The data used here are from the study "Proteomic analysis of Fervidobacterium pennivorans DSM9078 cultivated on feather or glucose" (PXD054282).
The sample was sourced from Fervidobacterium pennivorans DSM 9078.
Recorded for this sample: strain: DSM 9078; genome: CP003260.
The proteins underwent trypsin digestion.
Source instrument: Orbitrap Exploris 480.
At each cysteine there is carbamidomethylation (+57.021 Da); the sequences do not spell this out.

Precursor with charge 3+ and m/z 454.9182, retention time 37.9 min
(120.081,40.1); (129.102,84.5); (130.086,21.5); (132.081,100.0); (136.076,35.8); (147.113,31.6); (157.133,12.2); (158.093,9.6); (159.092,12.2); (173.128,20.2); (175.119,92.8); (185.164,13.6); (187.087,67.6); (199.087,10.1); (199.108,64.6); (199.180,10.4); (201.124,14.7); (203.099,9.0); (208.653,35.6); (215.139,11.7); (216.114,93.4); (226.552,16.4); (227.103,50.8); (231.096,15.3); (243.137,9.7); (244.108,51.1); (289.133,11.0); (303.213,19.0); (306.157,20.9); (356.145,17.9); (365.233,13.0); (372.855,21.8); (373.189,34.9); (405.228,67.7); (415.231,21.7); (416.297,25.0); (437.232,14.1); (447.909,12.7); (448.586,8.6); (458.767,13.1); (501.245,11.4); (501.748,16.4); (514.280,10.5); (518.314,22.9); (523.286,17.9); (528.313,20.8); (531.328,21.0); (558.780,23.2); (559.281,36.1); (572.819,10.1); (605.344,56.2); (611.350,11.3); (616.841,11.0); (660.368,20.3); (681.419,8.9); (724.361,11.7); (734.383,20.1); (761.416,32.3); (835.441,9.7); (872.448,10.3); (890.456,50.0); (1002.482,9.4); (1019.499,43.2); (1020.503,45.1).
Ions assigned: {"y1-17": 158.09, "y1": 175.12, "y2-17": 289.13, "y2": 306.16, "y3": 405.23, "b4": 415.23, "y4": 518.31, "b5": 528.31, "y5": 605.34, "b6-18": 611.35, "y6": 734.38, "y7": 835.44}
Ranked matches:
1. KNTAITESIVMR, confident, 99%
Theoretical neutral mass: 1361.7337 Da
Precursor mass error: -0.7 ppm
Matched intensity: 21%
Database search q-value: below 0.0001
Source protein: Fructose-1,6-bisphosphatase (Ferpe_1596, H9UDR2)
Protein's organism: Fervidobacterium pennivorans
Peptide ends: one end was not made by the enzyme